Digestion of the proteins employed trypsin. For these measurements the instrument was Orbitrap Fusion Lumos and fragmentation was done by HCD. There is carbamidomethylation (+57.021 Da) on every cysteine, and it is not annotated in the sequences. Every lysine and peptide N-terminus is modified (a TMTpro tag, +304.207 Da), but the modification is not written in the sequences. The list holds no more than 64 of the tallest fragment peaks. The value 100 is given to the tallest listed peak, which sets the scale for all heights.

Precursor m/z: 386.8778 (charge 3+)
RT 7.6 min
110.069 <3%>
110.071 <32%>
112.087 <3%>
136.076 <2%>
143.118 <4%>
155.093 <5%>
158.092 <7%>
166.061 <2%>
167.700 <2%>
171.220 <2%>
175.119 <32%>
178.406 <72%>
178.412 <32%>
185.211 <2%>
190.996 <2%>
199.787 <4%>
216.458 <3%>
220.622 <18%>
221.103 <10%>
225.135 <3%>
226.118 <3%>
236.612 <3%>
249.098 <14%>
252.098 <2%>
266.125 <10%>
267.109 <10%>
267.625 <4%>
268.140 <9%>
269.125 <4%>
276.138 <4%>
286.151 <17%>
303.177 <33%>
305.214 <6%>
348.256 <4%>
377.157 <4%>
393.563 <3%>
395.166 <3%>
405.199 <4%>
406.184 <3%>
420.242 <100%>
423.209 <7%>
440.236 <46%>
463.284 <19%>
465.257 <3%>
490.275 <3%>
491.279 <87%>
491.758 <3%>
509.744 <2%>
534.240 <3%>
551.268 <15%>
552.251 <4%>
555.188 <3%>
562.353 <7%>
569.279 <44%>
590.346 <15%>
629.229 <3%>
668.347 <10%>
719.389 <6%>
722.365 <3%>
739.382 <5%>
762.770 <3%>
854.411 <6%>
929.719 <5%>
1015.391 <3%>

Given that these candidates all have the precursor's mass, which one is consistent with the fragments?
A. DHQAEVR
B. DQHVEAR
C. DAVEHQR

C
A count of matched b and y ions gives 3 for A, 3 for B and 11 for C.

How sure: 99%
Ion assignments:
imm H 110.071
imm R-NH3 112.087
y1-NH3+ 158.092
y1+ 175.119
y3++ 220.622
int(EH-H2O) 249.098
int(HQ) 266.125
int(EH) 267.109
y4-H2O++ 276.138
y2-NH3+ 286.151
y2+ 303.177
cleaved tag 305.214
int(EHQ-H2O) 377.157
int(EHQ) 395.166
b1+ 420.242
y3-NH3+ 423.209
y3+ 440.236
a2+ 463.284
b2+ 491.279
y4-H2O+ 551.268
y4-NH3+ 552.251
a3+ 562.353
y4+ 569.279
b3+ 590.346
y5+ 668.347
b4+ 719.389
y6+ 739.382